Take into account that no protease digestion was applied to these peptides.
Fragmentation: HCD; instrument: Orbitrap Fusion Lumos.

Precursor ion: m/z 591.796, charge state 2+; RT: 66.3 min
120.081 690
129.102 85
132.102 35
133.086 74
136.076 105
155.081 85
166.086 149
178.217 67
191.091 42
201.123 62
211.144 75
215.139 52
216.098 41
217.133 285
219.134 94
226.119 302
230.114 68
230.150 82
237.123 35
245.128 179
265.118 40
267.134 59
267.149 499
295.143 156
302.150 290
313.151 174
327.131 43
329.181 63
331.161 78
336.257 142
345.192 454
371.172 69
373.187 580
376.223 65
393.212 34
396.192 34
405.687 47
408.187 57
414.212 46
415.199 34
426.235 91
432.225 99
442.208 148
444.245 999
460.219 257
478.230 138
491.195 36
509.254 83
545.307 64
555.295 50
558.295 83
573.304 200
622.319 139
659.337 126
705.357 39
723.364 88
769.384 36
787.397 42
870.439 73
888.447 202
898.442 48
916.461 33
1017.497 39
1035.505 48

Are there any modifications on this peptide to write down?
No modifications to list.

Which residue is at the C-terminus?
Phenylalanine, i.e. F.

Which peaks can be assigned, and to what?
{"166.086": "y(1)", "267.134": "y(2)", "558.295": "y(4)", "659.337": "y(5)", "787.397": "y(6)", "888.447": "y(7)", "1035.505": "y(8)", "295.143": "b(2)", "396.192": "b(3)", "916.461": "b(7)", "1017.497": "b(8)", "509.254": "b(8)^2", "769.384": "y(6)-H2O", "870.439": "y(7)-H2O", "898.442": "b(7)-H2O", "267.149": "a(2)", "313.151": "internal TQT-H2O", "331.161": "internal TQT", "393.212": "internal TKY", "478.230": "internal FTQT", "120.081": "immonium F", "136.076": "immonium Y"}

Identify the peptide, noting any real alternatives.
FFTQTKYTF
P(correct): 0.99

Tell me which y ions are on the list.
y1, y2, y4, y5, y6, y7 and y8.

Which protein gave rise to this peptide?
Cadherin-5 (CDH5, P33151), residues 257 to 265.

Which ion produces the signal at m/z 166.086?
Identity of m/z 166.086: y(1) - the last residue (F), charge 1+.